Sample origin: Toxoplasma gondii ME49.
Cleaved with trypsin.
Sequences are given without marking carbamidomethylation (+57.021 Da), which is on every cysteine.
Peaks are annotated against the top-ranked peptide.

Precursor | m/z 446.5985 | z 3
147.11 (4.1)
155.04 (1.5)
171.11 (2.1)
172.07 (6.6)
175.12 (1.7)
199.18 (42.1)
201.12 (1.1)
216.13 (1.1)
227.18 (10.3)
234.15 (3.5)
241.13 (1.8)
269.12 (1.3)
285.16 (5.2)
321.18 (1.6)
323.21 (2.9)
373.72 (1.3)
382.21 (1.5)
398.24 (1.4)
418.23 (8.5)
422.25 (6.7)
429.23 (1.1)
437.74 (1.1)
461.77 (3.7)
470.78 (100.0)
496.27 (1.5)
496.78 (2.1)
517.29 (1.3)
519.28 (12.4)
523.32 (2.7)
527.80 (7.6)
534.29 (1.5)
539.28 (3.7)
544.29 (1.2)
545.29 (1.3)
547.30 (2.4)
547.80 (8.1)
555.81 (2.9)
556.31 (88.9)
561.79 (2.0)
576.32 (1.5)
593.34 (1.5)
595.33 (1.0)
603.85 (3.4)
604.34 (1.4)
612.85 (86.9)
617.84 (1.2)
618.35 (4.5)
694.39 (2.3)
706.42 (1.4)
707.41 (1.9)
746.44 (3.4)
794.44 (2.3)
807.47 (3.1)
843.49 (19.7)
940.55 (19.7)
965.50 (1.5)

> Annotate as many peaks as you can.
mz,ion
470.78,y9^2+
556.31,y11^2+
612.85,y12^2+
199.18,a2
843.49,y8
940.55,y9
519.28,y5
227.18,b2
418.23,y4
547.80,y11-17^2+
527.80,y10^2+
422.25,y8^2+
172.07,GN internal
285.16,LGN internal
618.35,y6
147.11,y1
461.77,y9-18^2+
234.15,y2
746.44,y7
603.85,y12-18^2+
323.21,PPK internal
523.32,PPKVT internal
547.30,y11-18^2+
171.11,LG internal
321.18,y3
382.21,LGNP internal
604.34,y12-17^2+
398.24,b4
269.12,GNP internal
373.72,y7^2+
201.12,VT internal
216.13,y2-18

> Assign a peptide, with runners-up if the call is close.
LLGNPPKVTPSSK - 99%